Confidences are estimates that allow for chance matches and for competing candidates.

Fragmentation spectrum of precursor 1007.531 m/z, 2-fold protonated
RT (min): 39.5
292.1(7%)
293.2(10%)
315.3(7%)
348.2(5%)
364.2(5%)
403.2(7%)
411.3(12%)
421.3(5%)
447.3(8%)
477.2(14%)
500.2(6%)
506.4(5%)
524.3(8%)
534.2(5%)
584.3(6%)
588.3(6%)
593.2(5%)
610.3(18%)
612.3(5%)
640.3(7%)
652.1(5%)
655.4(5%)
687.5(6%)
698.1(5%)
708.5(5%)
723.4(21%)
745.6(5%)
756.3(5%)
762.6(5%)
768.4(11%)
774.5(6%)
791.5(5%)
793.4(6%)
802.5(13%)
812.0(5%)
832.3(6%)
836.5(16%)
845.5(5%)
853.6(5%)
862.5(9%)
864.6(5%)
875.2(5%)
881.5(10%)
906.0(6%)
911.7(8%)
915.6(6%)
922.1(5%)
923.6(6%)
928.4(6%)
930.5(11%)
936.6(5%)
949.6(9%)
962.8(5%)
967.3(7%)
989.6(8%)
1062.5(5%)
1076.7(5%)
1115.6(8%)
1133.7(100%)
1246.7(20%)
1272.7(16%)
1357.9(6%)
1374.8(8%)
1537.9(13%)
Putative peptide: LAYEYQIPSILLYD[Carbamidomethyl]QK (medium, 65%); LAYEYQIPSILLYDQK[Carbamidomethyl] (very low, 5%)
Too few site-determining ions to place the modification firmly.
Peak labels for the leading candidate: 348.2 is b3+, 447.3 is y3+, 477.2 is b4+, 593.2 is y4-NH3+, 610.3 is y4+, 612.3 is a5+, 640.3 is b5+, 723.4 is y5+, 768.4 is b6+, 836.5 is y6+, 853.6 is a7+, 864.6 is b7-NH3+, 881.5 is b7+, 915.6 is y14++, 949.6 is y7+, 1115.6 is y9-H2O+, 1133.7 is y9+, 1246.7 is y10+, 1357.9 is y11-NH3+, 1374.8 is y11+, 1537.9 is y12+

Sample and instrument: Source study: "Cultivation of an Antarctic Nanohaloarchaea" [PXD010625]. Sample details: run type: fraction series; organism: Candidatus Nanohaloarchaeum antarcticus with Halorubrum lacusprofundi (enrichment co-culture); material: cells (whole cell protein extract); extract: SDS-PAGE gel slice, in-gel trypsin digest; fraction: gel slice 95-175 kDa. The sample was digested using trypsin. For these measurements the instrument was Orbitrap Fusion Lumos. Fragment masses are of low resolution, good to about 0.5 m/z.